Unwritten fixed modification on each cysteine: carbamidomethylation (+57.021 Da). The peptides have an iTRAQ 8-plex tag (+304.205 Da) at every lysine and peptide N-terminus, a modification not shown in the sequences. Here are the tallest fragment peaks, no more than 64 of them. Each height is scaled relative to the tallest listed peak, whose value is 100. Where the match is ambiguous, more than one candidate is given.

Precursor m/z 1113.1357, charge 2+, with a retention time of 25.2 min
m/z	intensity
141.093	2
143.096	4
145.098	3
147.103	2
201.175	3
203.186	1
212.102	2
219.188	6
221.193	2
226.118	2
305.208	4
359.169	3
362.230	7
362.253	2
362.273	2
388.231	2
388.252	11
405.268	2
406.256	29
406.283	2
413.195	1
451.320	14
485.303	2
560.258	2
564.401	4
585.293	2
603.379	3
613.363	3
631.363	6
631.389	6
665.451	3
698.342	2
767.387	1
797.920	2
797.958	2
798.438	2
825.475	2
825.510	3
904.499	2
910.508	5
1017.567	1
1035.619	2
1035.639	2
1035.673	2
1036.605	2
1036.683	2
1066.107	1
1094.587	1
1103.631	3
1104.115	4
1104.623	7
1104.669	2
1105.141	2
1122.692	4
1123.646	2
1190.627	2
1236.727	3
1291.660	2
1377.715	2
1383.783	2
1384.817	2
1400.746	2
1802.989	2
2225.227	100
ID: TPQPNFNSPLCTLK
Probability correct: 0.99
Modified residues: only the fixed ones; Elemental formula: C85[13C]14H161N25[15N]2O28S; Theoretical neutral mass: 2224.2135 Da; Precursor mass error: +19.4 ppm; Intensity explained: 61%; Order taken from the database: P2-Q3, P4-N5, F6-S8, P9-L10
Fragment assignments: 359.169 [internal PNF], 406.256 [b1], 451.320 [y1], 485.303 [b2-18], 564.401 [y2], 603.379 [a3], 613.363 [b3-18], 631.363 [b3], 665.451 [y3], 797.920 [y11^2+], 825.475 [y4], 1035.619 [y6], 1104.115 [parent-18^2+], 1104.623 [parent-17^2+], 1190.627 [b8], 1383.783 [y9], 1400.746 [b10], 2225.227 [parent]

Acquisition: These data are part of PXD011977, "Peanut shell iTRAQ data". The sample under study is from Arachis hypogaea. Experimental condition: run type: fraction series; material: shell; extract: high-pH reversed-phase peptide fraction; itraq channels: mixed treatment conditions. Digested with trypsin. The instrument in this experiment was TripleTOF 5600.